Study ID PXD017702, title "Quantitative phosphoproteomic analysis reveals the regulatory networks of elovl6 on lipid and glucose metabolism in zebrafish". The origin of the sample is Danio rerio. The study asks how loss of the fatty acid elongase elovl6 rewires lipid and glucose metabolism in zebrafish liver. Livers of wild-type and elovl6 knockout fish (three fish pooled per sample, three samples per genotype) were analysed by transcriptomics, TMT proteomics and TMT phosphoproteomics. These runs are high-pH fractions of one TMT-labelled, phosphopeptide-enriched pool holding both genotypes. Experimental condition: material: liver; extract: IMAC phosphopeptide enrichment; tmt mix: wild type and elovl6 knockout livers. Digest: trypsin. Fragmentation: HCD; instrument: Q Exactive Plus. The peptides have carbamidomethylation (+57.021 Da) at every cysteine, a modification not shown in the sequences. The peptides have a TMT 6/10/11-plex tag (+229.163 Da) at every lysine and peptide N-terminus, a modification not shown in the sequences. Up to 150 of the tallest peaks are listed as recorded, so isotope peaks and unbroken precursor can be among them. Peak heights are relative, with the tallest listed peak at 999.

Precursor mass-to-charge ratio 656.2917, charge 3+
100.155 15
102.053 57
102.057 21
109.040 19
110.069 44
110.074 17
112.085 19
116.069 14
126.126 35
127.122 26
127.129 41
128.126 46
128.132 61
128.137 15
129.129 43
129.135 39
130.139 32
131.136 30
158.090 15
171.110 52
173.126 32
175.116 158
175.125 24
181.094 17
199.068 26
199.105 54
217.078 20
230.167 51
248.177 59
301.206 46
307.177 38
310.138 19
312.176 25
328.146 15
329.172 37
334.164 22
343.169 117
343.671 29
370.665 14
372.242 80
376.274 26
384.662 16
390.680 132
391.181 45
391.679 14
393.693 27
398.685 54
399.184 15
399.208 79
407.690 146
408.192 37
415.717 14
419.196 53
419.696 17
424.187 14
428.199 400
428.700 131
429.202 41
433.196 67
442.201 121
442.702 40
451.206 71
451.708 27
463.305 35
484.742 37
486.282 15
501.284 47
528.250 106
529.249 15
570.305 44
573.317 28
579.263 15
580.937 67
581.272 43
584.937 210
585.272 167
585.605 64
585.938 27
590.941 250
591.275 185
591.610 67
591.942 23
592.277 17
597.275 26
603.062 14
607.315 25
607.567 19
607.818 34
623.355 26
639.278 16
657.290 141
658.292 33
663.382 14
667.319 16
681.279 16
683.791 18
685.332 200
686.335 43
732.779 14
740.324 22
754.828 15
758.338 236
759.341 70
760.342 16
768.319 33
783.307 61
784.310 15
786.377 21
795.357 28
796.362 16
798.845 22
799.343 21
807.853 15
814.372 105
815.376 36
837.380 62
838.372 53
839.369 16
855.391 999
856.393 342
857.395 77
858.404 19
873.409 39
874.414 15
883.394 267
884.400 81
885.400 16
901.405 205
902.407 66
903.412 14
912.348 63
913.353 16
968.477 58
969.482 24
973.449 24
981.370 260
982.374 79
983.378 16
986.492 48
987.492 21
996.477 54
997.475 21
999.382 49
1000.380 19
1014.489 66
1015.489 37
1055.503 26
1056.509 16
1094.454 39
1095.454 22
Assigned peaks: E immonium at 102.053; H immonium at 110.069; R-17 immonium at 112.085; reporter ion at 126.126; reporter ion at 127.122; reporter ion at 127.129; reporter ion at 128.126; reporter ion at 128.132; reporter ion at 128.137; reporter ion at 129.129; reporter ion at 129.135; reporter ion at 130.139; reporter ion at 131.136; y1-17 at 158.090; internal PT-28 at 171.110; y1 at 175.116; internal PT-18 at 181.094; internal PT at 199.105; cleaved tag at 230.167; b1 at 301.206; internal PTE-18 at 310.138; y2 at 312.176; internal PTE at 328.146; y6-18^2 at 370.665; b2 at 372.242; y3 at 399.208; y7-18^2 at 419.196; y7-18^2 M+1 at 419.696; y7^2 at 428.199; y7^2 M+1 at 428.700; y7^2 M+2 at 429.202; y8^2 at 484.742; b3 at 501.284; y4 at 528.250; y4 M+1 at 529.249; b4-98 at 570.305; y5-18 at 639.278; internal PTEESH at 681.279; b5-98 at 685.332; b5-98 M+1 at 686.335; y6-18 at 740.324; y6 at 758.338; y6 M+1 at 759.341; y6 M+2 at 760.342; b5 at 783.307; b5 M+1 at 784.310; b6-98 at 814.372; b6-98 M+1 at 815.376; y7-18 at 837.380; y7-17 at 838.372; y7-17 M+1 at 839.369; y7 at 855.391; y7 M+1 at 856.393; y7 M+2 at 857.395; y7 M+3 at 858.404; b7-98 at 901.405; b7-98 M+1 at 902.407; b7-98 M+2 at 903.412; b6 at 912.348; b6 M+1 at 913.353; y8 at 968.477; y8 M+1 at 969.482; b7-18 at 981.370; b7-18 M+1 at 982.374; b7-18 M+2 at 983.378; b7 at 999.382; b7 M+1 at 1000.380; b8-98 at 1014.489; b8-98 M+1 at 1015.489; y9 at 1055.503; y9 M+1 at 1056.509; b8-18 at 1094.454; b8-18 M+1 at 1095.454
Best match: AAES(ph)DESLPTEESHR, 99%
Modifications: phosphorylation on S4
Mass error: +0.7 ppm
Cleavages seen: 12 of 14
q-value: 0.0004
Source protein: Pleckstrin homology domain-containing family G member 5 isoform X1 (plekhg5b, A0AB32TGG0)
Residues: 1028-1042